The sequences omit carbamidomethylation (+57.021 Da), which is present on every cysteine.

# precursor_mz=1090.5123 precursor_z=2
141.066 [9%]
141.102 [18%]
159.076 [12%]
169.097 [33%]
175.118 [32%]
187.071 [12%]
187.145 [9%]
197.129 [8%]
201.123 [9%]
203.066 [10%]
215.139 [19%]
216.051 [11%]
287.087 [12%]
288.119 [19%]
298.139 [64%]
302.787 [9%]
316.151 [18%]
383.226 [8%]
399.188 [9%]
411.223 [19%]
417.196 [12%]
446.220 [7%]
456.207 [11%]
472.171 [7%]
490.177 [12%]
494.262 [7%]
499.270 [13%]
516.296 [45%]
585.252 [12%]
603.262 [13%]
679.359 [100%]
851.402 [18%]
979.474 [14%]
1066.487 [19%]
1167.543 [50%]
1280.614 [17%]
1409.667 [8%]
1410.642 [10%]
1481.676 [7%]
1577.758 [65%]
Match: SDLTGEPAEITSQGDYPMIR
Assignment confidence: secure
Alternative assignments: none
PTMs: none; Share of listed intensity explained: 88%; Bonds covered: 13 of 19; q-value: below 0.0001; Protein: tRNA modification GTPase MnmE (mnmE, B4F0U0); Residues: 337-356; Residues whose order the peaks leave open: S1-D2, G5-E6, P7-A8, G14-D15, P17-I19
Annotation: int. TG-H2O (141.066) | int. PA-CO (141.102) | int. TG (159.076) | int. PA (169.097) | y1 (175.118) | int. GE (187.071) | int. LT-CO (187.145) | int. LT-H2O (197.129) | b2 (203.066) | int. LT (215.139) | int. TGE (288.119) | b3-H2O (298.139) | b3 (316.151) | b4-H2O (399.188) | int. PAEI (411.223) | b4 (417.196) | b5-H2O (456.207) | y4-NH3 (499.270) | y4 (516.296) | b6-H2O (585.252) | b6 (603.262) | y5 (679.359) | y7 (851.402) | y8 (979.474) | y9 (1066.487) | y10 (1167.543) | y11 (1280.614) | y12 (1409.667) | y14 (1577.758)

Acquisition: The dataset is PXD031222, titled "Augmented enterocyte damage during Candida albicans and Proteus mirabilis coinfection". The study's record names Candida albicans and Proteus mirabilis HI4320. Sample conditions: strain: HI4320; medium: KBM cell culture medium; treatment: none (unconditioned medium); time: 5 h. Proteolysis: trypsin. MS used: Q Exactive HF.